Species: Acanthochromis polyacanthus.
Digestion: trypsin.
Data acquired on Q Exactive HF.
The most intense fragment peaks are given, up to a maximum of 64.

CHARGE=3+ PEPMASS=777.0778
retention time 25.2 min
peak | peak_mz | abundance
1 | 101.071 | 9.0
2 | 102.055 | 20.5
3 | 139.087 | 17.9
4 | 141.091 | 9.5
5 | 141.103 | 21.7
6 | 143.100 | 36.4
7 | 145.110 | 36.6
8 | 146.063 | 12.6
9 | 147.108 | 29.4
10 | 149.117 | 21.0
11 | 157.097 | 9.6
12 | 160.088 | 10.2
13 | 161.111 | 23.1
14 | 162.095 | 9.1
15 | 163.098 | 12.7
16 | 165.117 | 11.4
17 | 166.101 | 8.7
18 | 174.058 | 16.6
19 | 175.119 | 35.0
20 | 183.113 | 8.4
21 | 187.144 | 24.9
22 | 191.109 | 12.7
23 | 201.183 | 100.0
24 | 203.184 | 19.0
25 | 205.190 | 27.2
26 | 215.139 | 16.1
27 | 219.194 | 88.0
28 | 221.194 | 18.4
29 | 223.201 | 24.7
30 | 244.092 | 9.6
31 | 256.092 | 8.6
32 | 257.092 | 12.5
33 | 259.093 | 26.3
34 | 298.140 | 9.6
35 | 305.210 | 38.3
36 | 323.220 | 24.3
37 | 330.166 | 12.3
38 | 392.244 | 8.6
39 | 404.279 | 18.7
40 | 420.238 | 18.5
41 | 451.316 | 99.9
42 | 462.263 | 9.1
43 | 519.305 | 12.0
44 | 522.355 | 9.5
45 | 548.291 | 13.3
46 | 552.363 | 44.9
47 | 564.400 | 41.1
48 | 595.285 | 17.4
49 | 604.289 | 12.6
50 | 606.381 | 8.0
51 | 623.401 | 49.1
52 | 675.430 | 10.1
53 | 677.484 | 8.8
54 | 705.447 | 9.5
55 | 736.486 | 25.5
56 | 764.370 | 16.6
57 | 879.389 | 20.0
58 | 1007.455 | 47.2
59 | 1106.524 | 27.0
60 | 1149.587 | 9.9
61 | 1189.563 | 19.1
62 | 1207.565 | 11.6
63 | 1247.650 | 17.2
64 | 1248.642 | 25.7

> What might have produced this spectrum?
  [iTRAQ8plex]-DQTDDQVTIDSALATK[iTRAQ8plex]: 90%

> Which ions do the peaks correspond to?
y1 451.316, y3 623.401, b6 1007.455, y2 552.363, tag ion 305.210, b7 1106.524, y4 736.486, b5 879.389, b8-H2O 1189.563, b1 420.238, b4 764.370, b2 548.291, internal TID 330.166, b8 1207.565, immonium Q 101.071, a1 392.244

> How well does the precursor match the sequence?
Computed m/z 777.0829, giving -6.6 ppm error.